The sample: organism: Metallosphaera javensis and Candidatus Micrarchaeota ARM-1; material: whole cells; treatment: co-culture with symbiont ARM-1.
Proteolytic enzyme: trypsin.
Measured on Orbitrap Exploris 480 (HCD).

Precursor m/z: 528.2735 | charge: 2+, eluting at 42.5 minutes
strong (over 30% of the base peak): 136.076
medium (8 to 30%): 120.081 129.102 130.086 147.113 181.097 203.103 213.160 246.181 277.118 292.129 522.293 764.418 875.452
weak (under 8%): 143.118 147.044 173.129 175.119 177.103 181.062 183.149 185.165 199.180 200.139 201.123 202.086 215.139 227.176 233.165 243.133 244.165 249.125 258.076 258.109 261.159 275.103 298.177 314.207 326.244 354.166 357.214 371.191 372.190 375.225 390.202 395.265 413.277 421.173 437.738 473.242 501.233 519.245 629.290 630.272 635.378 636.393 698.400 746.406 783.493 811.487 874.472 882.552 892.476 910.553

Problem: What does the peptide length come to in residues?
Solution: 8 residues.

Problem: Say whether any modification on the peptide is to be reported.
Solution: No, none.

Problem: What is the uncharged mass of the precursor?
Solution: The neutral mass is 1054.532 Da, from (m/z − 1.00728) × 2.

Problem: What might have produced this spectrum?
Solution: YQELFEVK [very strong, 99%]

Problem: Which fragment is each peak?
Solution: imm(F) = 120.081; y1-H2O = 129.102; y1-NH3 = 130.086; imm(Y) = 136.076; y1 = 147.113; int(EL-CO) = 215.139; int(LF-CO) = 233.165; int(EL) = 243.133; y2 = 246.181; int(FE-CO) = 249.125; int(QE) = 258.109; int(LF) = 261.159; b2-NH3 = 275.103; int(FE) = 277.118; b2 = 292.129; y3-H2O = 357.214; int(QEL) = 371.191; int(ELF-H2O) = 372.190; y3 = 375.225; int(ELF) = 390.202; b3 = 421.173; y7-H2O++ = 437.738; int(ELFE) = 519.245; y4 = 522.293; y5 = 635.378; y6-H2O = 746.406; y6 = 764.418; y7-H2O = 874.472; y7-NH3 = 875.452; y7 = 892.476

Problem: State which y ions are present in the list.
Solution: y1, y2, y3, y4, y5, y6 and y7.

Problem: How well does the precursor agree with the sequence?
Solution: We calculate m/z 528.2740, so the error is -1.0 ppm.

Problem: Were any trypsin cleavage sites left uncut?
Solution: No, none.

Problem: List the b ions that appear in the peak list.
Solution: b2 and b3.